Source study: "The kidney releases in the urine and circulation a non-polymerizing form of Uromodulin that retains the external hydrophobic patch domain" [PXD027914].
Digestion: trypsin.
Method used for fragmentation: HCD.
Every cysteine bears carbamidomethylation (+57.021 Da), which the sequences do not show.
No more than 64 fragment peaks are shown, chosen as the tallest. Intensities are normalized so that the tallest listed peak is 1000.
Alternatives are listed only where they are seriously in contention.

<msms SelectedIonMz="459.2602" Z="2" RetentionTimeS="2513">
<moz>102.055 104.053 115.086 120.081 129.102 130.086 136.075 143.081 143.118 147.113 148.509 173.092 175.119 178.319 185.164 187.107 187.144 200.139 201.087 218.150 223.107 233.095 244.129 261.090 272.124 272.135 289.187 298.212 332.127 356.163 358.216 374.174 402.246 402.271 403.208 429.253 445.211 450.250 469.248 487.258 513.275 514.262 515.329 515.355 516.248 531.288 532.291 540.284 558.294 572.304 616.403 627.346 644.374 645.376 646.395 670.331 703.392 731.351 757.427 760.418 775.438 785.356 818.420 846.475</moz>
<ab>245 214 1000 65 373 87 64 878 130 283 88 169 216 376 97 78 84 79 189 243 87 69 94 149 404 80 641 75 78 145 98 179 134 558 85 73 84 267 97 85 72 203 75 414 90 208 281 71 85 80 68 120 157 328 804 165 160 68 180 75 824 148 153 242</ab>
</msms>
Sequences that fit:
  AAEMLLAAK, moderate
  AAEMILAAK, very low
The I/L forms fit the peaks equally well.
Precursor neutral mass: 916.506 Da
Peak identities (best match):
- 147.113: y1
- 218.150: y2
- 289.187: y3
- 402.271: y4
- 515.355: y5
- 646.395: y6
- 775.438: y7
- 846.475: y8
- 143.081: b2
- 272.124: b3
- 516.248: b5
- 129.102: y1-H2O
- 130.086: y1-NH3
- 200.139: y2-H2O
- 757.427: y7-H2O
- 115.086: a2
- 244.129: a3
- 450.250: p-H2O(2+)
- 173.092: internal AE-CO
- 201.087: internal AE
- 233.095: internal EM-CO
- 261.090: internal EM
- 298.212: internal LLA
- 332.127: internal AEM
- 356.163: internal EML-H2O
- 358.216: internal MLL
- 374.174: internal EML
- 429.253: internal MLLA
- 445.211: internal AEML
- 487.258: internal EMLL
- 102.055: E immonium
- 104.053: M immonium